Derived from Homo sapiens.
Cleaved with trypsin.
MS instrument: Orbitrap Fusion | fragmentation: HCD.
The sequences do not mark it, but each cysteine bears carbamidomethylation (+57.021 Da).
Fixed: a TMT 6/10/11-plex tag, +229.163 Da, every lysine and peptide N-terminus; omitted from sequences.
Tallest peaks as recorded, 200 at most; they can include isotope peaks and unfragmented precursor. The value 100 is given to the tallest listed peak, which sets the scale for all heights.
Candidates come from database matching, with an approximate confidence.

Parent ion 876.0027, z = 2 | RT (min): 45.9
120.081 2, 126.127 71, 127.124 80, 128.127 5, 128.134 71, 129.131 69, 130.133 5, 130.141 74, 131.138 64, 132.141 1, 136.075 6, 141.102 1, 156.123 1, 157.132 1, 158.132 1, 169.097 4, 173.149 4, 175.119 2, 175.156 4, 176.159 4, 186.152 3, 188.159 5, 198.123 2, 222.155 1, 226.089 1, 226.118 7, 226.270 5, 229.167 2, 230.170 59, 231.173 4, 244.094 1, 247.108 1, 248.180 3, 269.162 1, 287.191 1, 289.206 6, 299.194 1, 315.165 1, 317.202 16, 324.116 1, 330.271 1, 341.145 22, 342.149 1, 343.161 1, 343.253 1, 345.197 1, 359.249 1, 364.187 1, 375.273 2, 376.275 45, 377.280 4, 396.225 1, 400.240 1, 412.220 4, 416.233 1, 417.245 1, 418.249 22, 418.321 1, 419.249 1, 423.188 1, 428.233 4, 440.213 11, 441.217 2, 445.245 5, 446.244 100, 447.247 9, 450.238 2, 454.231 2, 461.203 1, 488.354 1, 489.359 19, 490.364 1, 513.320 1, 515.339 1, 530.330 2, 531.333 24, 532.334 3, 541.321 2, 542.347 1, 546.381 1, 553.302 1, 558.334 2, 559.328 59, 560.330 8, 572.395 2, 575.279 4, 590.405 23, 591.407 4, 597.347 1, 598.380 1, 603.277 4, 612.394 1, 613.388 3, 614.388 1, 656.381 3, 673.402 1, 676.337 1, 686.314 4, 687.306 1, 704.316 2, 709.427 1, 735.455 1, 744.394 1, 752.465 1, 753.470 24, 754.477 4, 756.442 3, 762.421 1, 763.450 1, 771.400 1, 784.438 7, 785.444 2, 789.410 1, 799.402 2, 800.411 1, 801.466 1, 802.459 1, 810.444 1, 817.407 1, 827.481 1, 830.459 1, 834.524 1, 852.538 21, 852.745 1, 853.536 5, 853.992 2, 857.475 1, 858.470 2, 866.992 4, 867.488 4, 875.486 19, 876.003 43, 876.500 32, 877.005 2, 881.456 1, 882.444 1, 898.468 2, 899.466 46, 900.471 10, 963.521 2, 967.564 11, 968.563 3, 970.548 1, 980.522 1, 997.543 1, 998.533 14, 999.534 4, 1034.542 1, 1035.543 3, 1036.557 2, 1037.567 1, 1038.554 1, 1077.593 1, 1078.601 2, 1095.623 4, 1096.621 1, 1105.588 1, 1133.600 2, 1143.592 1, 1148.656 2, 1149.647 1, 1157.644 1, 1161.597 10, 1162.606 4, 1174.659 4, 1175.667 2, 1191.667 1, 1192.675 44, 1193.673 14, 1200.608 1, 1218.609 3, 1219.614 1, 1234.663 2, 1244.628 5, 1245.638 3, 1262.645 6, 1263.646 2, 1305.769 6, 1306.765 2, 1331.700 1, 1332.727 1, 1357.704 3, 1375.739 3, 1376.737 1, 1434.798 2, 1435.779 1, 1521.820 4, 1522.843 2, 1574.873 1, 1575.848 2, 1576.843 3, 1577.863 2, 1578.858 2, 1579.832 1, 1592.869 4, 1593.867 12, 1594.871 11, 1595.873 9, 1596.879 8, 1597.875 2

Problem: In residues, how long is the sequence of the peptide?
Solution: It contains 11 residues.

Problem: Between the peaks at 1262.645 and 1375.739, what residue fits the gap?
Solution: The gap amounts to 113.094; the matching residue is leucine or isoleucine (L/I) at residue mass 113.084.

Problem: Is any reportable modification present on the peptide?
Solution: Nope.

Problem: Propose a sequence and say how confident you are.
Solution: SELPQDVYTIK 0.99

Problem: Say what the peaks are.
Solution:
126.127	reporter ion
127.124	reporter ion
128.127	reporter ion
128.134	reporter ion
129.131	reporter ion
130.133	reporter ion
130.141	reporter ion
131.138	reporter ion
132.141	reporter ion M+1
136.075	imm(Y)
198.123	int. PQ-CO
226.118	int. PQ
230.170	intact tag
231.173	intact tag M+1
244.094	int. QD
289.206	a1
317.202	b1
341.145	int. PQD
342.149	int. PQD M+1
343.161	int. QDV
359.249	y1-NH3
364.187	int. VYT
376.275	y1
377.280	y1 M+1
418.249	a2
419.249	a2 M+1
428.233	b2-H2O
440.213	int. PQDV
441.217	int. PQDV M+1
446.244	b2
447.247	b2 M+1
454.231	int. LPQD
489.359	y2
490.364	y2 M+1
531.333	a3
532.334	a3 M+1
541.321	b3-H2O
559.328	b3
560.330	b3 M+1
572.395	y3-H2O
590.405	y3
591.407	y3 M+1
603.277	int. PQDVY
656.381	b4
735.455	y4-H2O
753.470	y4
754.477	y4 M+1
756.442	a5
784.438	b5
785.444	b5 M+1
834.524	y5-H2O
852.538	y5
853.536	y5 M+1
866.992	precursor-H2O 2+
867.488	precursor-H2O 2+ M+1
876.003	precursor 2+
876.500	precursor 2+ M+1
877.005	precursor 2+ M+2
881.456	b6-H2O
882.444	b6-NH3
899.466	b6
900.471	b6 M+1
967.564	y6
968.563	y6 M+1
980.522	b7-H2O
998.533	b7
999.534	b7 M+1
1078.601	y7-NH3
1095.623	y7
1096.621	y7 M+1
1133.600	a8
1143.592	b8-H2O
1161.597	b8
1162.606	b8 M+1
1174.659	y8-H2O
1175.667	y8-H2O M+1
1192.675	y8
1193.673	y8 M+1
1244.628	b9-H2O
1245.638	b9-H2O M+1
1262.645	b9
1263.646	b9 M+1
1305.769	y9
1306.765	y9 M+1
1375.739	b10
1376.737	b10 M+1
1434.798	y10